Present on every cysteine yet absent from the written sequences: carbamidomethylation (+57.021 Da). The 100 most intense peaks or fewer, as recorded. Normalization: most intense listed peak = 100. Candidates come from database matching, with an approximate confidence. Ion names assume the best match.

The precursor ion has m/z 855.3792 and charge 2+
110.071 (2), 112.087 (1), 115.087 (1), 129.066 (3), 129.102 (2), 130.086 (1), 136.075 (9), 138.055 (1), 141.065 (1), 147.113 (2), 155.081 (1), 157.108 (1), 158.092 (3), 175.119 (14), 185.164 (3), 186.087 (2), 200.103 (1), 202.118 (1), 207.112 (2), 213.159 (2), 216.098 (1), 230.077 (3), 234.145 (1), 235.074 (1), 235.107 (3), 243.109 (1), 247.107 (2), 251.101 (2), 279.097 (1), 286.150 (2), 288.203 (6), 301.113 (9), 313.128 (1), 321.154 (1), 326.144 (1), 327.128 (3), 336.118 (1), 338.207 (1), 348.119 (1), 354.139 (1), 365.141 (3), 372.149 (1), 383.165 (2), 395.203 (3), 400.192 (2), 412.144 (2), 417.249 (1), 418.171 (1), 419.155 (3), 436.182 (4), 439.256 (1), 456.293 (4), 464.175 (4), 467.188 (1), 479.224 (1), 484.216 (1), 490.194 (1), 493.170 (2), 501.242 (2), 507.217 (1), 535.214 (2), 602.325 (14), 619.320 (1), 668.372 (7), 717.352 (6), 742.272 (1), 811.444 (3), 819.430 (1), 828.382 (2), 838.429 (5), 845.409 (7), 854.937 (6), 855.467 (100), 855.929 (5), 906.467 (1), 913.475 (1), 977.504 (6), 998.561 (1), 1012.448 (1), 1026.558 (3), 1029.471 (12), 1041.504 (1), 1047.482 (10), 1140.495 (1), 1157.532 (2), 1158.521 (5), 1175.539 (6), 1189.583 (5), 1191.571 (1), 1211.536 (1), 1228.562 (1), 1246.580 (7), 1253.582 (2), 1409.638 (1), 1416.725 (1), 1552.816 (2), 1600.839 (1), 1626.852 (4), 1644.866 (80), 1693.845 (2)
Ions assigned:
- y1, 175.119
- y2, 288.203
- y3, 417.249
- y5, 602.325
- y6, 717.352
- y7, 845.409
- y8, 1047.482
- y9, 1175.539
- y10, 1246.580
- y11, 1409.638
- b2, 129.066
- b3, 186.087
- b4, 301.113
- b5, 464.175
- b6, 535.214
- y1-H2O, 157.108
- y7-NH3, 828.382
- y8-H2O, 1029.471
- y9-H2O, 1157.532
- y9-NH3, 1158.521
- y10-H2O, 1228.562
- a3, 158.092
- a5, 436.182
- a6, 507.217
- int. GGD, 230.077
- int. GDY, 336.118
- imm(R-NH3), 112.087
- imm(Y), 136.075
Assignment: AGGDYAQW[Oxidation]QDGQEIR
ID confidence: 90%
PTMs: oxidation on W8; Monoisotopic mass: 1708.7441 Da; Explained intensity: 30%; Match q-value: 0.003; From protein: Far upstream element-binding protein 3 isoform X1 (LOC118277075, A0A9R0ERN0); Protein positions: 416-430; Organism: Spodoptera frugiperda; Observed mass: 1708.744 Da

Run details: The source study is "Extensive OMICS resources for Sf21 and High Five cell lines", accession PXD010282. Species listed for the study: Spodoptera frugiperda and Trichoplusia ni. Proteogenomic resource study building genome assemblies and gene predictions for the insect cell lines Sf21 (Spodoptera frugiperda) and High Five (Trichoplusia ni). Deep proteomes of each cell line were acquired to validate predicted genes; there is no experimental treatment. Sample details: strain: Sf21; material: cells; extract: tryptic peptides, high pH reversed-phase prefractionated; method: MaxQuant Andromeda peak list, HCD FTMS. Protein digestion was performed with trypsin. Fragments with a clear isotope pattern were recalculated as singly charged ions.